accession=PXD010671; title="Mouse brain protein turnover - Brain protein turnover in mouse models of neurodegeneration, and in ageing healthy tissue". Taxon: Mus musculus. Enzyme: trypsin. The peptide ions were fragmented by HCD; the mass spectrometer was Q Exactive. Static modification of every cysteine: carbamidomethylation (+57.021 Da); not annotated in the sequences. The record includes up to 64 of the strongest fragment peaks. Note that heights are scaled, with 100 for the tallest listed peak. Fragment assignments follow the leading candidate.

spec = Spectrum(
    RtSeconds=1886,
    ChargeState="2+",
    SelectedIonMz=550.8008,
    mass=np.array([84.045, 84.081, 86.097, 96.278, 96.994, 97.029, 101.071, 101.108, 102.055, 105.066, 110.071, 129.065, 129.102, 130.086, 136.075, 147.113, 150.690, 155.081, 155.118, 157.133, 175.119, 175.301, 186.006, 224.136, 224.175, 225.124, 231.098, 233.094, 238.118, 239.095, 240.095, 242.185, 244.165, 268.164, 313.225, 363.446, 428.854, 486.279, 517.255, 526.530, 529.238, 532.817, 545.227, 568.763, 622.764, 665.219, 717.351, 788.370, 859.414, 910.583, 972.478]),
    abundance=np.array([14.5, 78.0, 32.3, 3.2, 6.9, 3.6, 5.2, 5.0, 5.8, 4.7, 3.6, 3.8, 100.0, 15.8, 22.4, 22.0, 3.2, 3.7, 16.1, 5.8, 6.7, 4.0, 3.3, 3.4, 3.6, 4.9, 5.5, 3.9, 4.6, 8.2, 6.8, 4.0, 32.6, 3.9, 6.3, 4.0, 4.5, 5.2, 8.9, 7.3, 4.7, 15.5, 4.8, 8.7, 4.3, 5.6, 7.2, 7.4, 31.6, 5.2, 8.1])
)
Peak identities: 147.113: y1 | 244.165: y2 | 517.255: y5 | 717.351: y7 | 788.370: y8 | 859.414: y9 | 242.185: b2 | 313.225: b3 | 129.102: y1-H2O | 130.086: y1-NH3 | 224.175: b2-H2O | 101.108: a1 | 84.045: immonium E-H2O | 84.081: immonium K-NH3 | 86.097: immonium L/I | 102.055: immonium E
Plausible peptides:
- KLAAAEGSEPK 0.99
Calculated monoisotopic mass: 1099.5873 Da | Explained intensity: 64% | Neutral mass: 1099.587 Da